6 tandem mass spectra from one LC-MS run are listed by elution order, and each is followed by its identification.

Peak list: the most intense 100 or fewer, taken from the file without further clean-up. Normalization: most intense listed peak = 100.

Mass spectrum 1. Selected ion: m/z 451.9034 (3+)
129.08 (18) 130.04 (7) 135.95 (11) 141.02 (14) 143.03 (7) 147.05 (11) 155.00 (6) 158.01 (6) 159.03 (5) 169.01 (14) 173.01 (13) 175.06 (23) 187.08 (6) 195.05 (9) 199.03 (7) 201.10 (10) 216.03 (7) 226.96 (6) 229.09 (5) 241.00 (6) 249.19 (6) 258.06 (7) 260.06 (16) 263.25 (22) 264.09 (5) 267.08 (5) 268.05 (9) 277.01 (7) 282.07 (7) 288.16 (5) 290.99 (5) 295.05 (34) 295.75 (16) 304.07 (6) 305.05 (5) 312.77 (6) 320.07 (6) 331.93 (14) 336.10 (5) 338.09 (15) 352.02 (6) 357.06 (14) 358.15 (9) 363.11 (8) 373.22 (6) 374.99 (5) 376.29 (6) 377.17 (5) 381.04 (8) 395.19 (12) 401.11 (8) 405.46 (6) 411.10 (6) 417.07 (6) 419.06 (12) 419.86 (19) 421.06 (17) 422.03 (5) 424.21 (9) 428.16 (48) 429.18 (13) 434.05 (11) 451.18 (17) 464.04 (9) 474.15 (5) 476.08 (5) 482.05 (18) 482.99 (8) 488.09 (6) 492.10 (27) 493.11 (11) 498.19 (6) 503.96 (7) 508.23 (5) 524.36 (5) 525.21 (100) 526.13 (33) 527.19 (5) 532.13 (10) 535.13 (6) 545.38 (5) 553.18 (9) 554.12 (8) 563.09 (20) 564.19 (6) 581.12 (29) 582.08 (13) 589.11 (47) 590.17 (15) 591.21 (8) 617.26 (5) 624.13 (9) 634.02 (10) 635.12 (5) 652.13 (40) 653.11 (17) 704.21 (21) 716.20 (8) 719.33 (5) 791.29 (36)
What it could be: {"AEHGSVALPAVM[+15.9949]R": "99%"}
Theoretical neutral mass: 1352.6871 Da
Precursor error: +1.0 ppm
Share of listed intensity explained: 34%
Source protein: Talin-2 (TLN2, Q9Y4G6)
Residues: 445-457
Fragment matches:
m/z 428.16: y12^3
m/z 589.11: y5
m/z 652.13: b7
m/z 295.05: y5^2
m/z 581.12: b6
m/z 492.10: y4
m/z 175.06: y1
m/z 563.09: b6-18
m/z 482.05: b5
m/z 653.11: b7+i
m/z 421.06: y3
m/z 338.09: b3
m/z 173.01: a2
m/z 582.08: b6+i
m/z 493.11: y4+i
m/z 201.10: b2
m/z 464.04: b5-18
m/z 564.19: b6-18+i
m/z 158.01: y1-17
m/z 422.03: y3+i
m/z 474.15: y4-18
m/z 290.99: b6^2

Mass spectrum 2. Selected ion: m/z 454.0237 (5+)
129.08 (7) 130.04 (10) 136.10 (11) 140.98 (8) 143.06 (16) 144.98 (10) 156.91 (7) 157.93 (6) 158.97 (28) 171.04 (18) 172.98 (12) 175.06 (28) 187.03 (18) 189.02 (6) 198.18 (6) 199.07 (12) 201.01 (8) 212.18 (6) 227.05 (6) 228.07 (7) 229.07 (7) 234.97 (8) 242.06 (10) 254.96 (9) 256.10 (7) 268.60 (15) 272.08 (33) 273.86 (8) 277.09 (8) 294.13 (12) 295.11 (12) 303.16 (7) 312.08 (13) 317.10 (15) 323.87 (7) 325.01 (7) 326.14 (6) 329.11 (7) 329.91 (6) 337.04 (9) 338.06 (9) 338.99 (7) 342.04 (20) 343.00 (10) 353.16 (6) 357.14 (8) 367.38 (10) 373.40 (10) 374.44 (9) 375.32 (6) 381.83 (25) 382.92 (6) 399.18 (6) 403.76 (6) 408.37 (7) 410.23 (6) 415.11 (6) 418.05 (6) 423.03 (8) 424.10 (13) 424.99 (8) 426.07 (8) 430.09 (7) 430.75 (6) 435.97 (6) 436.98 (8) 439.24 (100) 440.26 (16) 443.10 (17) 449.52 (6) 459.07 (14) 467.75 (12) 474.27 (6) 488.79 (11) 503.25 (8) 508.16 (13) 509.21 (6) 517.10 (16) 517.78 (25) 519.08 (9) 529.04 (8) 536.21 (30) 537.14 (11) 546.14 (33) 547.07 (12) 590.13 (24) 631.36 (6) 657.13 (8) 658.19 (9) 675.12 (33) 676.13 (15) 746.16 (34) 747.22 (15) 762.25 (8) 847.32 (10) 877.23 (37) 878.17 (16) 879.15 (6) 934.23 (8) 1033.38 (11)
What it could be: {"HRELPEDVGLDASTAESFHR": "99%"}
Theoretical neutral mass: 2265.0774 Da
Precursor error: +2.1 ppm
Share of listed intensity explained: 45%
Source protein: Spectrin beta chain, erythrocytic (SPTB, P11277)
Residues: 1817-1836
Fragment matches:
m/z 439.24: b7^2
m/z 877.23: b7
m/z 746.16: y6
m/z 546.14: y4
m/z 675.12: y5
m/z 536.21: b4
m/z 175.06: y1
m/z 381.83: b6^2
m/z 517.10: b9^2
m/z 878.17: b7+i
m/z 747.22: y6+i
m/z 268.60: b4^2
m/z 317.10: b5^2
m/z 676.13: y5+i
m/z 459.07: y3
m/z 312.08: y2
m/z 424.10: y7^2
m/z 547.07: y4+i
m/z 488.79: b8^2
m/z 1033.38: b9
m/z 537.14: b4+i
m/z 847.32: y7
m/z 519.08: b4-17
m/z 762.25: b6
m/z 657.13: y5-18
m/z 423.03: b3
m/z 277.09: b2-17
m/z 934.23: y8
m/z 631.36: b11^2

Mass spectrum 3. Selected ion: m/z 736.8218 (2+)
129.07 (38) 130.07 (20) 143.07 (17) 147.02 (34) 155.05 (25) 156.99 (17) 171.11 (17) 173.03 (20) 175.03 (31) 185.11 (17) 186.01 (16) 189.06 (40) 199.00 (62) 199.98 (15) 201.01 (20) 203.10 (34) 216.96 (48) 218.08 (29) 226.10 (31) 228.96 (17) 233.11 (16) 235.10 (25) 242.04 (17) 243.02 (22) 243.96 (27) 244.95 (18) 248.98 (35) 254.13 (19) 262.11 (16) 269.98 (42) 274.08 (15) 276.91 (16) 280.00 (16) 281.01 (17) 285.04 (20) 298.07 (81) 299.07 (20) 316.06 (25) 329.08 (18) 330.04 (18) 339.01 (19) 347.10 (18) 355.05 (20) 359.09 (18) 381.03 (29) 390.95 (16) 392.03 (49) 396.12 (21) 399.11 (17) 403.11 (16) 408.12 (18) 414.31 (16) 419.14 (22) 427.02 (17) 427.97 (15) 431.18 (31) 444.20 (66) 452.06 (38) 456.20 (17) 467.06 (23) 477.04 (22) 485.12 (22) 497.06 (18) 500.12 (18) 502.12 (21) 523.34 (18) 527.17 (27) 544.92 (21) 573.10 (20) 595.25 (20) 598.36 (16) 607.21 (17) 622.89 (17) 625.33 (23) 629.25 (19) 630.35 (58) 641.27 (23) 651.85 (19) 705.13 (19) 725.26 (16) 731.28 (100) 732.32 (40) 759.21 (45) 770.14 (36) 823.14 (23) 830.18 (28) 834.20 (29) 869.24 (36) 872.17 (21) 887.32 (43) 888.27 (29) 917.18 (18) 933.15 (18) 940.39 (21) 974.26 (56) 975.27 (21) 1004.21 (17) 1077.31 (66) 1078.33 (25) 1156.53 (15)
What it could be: {"EWDAEKTDGM[+15.9949]FK": "90%"}
Theoretical neutral mass: 1471.6289 Da
Precursor error: +0.1 ppm
Share of listed intensity explained: 11%
Source protein: Coiled-coil domain-containing protein 9 (CCDC9, Q9Y3X0)
Residues: 292-303
Fragment matches:
m/z 298.07: b2-18
m/z 759.21: b6
m/z 129.07: y1-18
m/z 147.02: y1
m/z 431.18: b3
m/z 316.06: b2
m/z 502.12: b4
m/z 403.11: a3

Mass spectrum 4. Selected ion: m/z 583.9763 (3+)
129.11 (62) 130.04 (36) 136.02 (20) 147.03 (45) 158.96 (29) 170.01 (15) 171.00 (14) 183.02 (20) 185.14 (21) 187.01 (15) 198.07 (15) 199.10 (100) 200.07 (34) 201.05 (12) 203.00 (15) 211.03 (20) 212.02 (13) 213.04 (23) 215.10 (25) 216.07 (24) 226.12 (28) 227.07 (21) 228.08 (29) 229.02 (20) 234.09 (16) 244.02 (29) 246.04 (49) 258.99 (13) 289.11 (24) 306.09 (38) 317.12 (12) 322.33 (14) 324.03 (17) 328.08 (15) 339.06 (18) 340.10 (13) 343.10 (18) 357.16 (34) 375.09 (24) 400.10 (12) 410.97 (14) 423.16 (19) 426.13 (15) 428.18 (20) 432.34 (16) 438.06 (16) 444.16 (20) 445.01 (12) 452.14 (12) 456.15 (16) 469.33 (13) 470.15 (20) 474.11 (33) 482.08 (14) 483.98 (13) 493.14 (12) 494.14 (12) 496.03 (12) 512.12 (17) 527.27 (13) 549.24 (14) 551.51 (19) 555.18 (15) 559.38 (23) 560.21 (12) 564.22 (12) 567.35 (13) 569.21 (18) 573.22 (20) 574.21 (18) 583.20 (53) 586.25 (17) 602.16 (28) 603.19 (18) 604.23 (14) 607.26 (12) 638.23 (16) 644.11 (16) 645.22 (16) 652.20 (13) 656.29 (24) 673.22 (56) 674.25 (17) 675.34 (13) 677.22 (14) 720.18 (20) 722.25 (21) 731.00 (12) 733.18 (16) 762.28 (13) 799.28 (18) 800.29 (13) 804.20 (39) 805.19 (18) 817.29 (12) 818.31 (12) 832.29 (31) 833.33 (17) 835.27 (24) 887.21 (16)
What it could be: {"LIKDVTEM[+15.9949]MAQVEVK": "85%", "LIKDVTEMM[+15.9949]AQVEVK": "15%"}
The peaks do not settle the modification site.
Theoretical neutral mass: 1748.9052 Da
Precursor error: +1.0 ppm
Share of listed intensity explained: 25%
Source protein: Laminin subunit beta-1 (LAMB1, P07942)
Residues: 1256-1270
Fragment matches under the best match:
m/z 199.10: a2
m/z 673.22: y6
m/z 246.04: y2
m/z 147.03: y1
m/z 804.20: y7
m/z 474.11: y4
m/z 602.16: y5
m/z 375.09: y3
m/z 470.15: b4
m/z 799.28: b7
m/z 569.21: b5
m/z 805.19: y7+i
m/z 674.25: y6+i
m/z 456.15: y4-18
m/z 762.28: y13^2
m/z 452.14: b4-18
m/z 400.10: b7^2

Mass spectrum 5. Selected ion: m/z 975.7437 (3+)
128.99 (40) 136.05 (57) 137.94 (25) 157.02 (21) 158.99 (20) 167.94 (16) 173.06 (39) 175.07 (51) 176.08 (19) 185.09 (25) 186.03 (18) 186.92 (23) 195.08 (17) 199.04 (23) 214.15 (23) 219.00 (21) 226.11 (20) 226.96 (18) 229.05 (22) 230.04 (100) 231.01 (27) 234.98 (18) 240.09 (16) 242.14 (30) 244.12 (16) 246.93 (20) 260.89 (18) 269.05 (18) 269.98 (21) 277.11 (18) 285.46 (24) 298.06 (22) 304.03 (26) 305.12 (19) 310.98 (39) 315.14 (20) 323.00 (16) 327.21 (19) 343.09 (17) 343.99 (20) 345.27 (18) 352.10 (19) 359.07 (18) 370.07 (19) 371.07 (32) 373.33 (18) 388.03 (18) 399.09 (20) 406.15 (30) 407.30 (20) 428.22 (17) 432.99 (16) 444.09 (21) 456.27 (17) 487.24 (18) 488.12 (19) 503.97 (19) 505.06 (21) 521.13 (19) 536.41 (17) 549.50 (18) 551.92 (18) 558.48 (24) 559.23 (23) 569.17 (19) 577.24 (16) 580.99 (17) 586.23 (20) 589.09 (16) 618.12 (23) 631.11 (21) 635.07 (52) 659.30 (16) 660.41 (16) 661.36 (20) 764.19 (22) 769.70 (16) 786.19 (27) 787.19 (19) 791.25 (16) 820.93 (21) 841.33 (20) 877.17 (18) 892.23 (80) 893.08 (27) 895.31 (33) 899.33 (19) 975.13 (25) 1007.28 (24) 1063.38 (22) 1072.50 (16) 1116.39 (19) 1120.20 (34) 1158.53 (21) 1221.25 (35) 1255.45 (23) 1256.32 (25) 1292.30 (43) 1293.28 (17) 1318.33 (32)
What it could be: {"YM[+15.9949]EEMADTADAIEM[+15.9949]ATLDKEMAEER": "90%", "YM[+15.9949]EEM[+15.9949]ADTADAIEMATLDKEMAEER": "5%"}
The peaks do not settle the modification site.
Theoretical neutral mass: 2924.2072 Da
Precursor error: +0.7 ppm
Share of listed intensity explained: 24%
Source protein: Dynactin subunit 1 (DCTN1, Q14203)
Residues: 293-317
Fragment matches under the best match:
m/z 892.23: y7
m/z 136.05: Imm-Y
m/z 635.07: y5
m/z 175.07: y1
m/z 1292.30: y11
m/z 310.98: b2
m/z 1221.25: y10
m/z 1120.20: y9
m/z 893.08: y7+i
m/z 304.03: y2
m/z 1007.28: y8
m/z 618.12: y5-17
m/z 764.19: y6
m/z 841.33: y14^2
m/z 503.97: y4
m/z 1293.28: y11+i
m/z 432.99: y3

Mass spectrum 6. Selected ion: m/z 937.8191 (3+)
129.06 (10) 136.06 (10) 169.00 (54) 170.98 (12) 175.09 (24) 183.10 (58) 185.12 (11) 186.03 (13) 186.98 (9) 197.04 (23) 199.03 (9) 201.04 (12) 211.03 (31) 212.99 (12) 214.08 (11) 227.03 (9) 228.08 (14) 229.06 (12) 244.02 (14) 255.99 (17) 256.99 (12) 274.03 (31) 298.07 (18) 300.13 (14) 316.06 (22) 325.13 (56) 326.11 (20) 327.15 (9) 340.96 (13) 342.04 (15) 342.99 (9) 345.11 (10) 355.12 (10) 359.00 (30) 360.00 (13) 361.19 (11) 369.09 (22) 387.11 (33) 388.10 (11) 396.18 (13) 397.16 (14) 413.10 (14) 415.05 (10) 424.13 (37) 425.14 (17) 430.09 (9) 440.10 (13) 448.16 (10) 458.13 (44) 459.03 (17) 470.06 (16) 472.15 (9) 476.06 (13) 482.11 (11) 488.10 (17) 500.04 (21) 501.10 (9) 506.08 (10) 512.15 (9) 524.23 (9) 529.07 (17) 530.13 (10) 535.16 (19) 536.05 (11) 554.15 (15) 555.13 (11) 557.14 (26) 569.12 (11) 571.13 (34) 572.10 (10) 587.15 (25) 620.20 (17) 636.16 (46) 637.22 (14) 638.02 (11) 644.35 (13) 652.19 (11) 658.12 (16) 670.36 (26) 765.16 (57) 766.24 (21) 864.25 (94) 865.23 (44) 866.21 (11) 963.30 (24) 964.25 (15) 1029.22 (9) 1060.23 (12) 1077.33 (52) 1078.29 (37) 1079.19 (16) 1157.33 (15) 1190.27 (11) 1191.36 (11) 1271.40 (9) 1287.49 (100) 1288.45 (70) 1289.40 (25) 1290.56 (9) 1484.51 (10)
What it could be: {"VIRREHGDPLIEELNPGDALEPEGR": "95%"}
Theoretical neutral mass: 2810.4311 Da
Precursor error: +1.5 ppm
Share of listed intensity explained: 10%
Source protein: Cartilage acidic protein 1 (CRTAC1, Q9NQ79)
Residues: 379-403
Fragment matches:
m/z 458.13: y4
m/z 587.15: y5
m/z 963.30: b8 or b17^2
m/z 175.09: y1
m/z 369.09: b3
m/z 459.03: y4+i
m/z 396.18: b6^2
m/z 440.10: y4-18
m/z 212.99: b2
m/z 185.12: a2 or b3^2

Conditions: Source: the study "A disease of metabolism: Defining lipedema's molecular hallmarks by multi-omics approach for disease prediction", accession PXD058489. organism=Homo sapiens. Digestion of the proteins employed trypsin. Instrument of acquisition: Orbitrap Fusion Lumos. Fragment masses are of low resolution, good to about 0.5 m/z.